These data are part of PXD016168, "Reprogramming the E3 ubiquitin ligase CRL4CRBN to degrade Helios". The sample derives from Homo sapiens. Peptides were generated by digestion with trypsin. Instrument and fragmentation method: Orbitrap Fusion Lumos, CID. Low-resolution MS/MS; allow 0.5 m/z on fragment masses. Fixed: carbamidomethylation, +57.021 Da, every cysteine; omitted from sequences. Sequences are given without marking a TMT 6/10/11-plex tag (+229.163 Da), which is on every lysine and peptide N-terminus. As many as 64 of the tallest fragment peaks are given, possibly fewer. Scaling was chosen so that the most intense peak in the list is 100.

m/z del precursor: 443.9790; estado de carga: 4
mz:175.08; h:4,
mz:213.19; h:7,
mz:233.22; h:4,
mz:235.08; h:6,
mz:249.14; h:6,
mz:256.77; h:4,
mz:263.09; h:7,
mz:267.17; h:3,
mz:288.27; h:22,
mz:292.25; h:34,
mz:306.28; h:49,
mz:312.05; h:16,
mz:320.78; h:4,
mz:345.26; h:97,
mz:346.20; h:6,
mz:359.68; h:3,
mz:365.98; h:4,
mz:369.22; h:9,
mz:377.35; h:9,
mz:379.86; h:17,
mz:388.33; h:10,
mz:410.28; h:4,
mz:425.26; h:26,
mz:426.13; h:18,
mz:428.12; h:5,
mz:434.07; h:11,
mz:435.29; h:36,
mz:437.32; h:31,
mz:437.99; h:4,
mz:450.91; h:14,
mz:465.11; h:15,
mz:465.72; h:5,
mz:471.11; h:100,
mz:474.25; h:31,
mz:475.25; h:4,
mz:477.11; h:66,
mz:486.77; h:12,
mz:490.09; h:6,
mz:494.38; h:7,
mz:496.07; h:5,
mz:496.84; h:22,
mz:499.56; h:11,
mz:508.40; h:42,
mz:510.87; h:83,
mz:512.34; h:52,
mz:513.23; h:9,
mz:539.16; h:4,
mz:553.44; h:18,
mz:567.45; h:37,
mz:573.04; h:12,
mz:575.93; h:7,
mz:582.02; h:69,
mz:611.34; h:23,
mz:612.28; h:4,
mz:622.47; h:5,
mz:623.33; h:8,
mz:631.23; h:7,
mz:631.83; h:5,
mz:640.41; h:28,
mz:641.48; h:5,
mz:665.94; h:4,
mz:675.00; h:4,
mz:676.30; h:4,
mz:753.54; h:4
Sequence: DEHFDFIQSHIR
Conf.: 99%
Mods: only the fixed ones | Theoretical neutral mass: 1771.8845 Da | Precursor error: +1.4 ppm | Intensity explained: 66% | Bond coverage: 11 of 11 | Protein's organism: Homo sapiens
Ions assigned:
345.26 → b1+
510.87 → b6++
582.02 → y9++
477.11 → y11+++
512.34 → y4+
306.28 → b3++
508.40 → y8++
567.45 → b7++
437.32 → b5++
474.25 → b2+
640.41 → y5+
425.26 → y3+
611.34 → b3+
288.27 → y2+
379.86 → b4++
450.91 → y7++
573.04 → y9-H2O++
434.07 → y10+++
388.33 → y9+++
513.23 → y4+ isotope
377.35 → y6++
623.33 → y5-NH3+
213.19 → y3++
494.38 → y4-H2O+
641.48 → y5+ isotope
675.00 → b9++
753.54 → y6+
612.28 → b3+ isotope
175.08 → y1+
475.25 → b2+ isotope